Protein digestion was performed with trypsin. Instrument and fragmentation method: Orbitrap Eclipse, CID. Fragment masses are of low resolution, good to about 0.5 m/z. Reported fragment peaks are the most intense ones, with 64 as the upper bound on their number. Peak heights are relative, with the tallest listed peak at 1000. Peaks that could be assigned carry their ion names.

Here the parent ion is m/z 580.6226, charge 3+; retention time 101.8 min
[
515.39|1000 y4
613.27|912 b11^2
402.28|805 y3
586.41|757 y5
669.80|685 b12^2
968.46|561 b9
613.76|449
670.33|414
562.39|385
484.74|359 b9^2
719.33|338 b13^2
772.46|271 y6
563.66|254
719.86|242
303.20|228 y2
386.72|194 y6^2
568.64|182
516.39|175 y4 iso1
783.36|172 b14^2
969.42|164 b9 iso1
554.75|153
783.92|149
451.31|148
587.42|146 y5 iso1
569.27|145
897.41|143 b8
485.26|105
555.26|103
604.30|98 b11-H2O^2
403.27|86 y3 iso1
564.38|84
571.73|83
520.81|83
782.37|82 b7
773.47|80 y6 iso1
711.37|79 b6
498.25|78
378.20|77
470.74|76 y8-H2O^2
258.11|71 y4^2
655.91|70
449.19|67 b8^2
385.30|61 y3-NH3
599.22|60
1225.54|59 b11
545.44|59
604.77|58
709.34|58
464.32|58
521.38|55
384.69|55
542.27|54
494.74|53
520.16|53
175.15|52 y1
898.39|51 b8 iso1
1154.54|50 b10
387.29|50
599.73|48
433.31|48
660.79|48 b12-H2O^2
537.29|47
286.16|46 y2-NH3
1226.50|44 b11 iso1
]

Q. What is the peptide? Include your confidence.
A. DLHDMVADAWALVQR [confident, 99%]

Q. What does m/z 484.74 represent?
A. Peak at m/z 484.74, assigned b9^2: the first 9 residues (DLHDMVADA), charge 2+.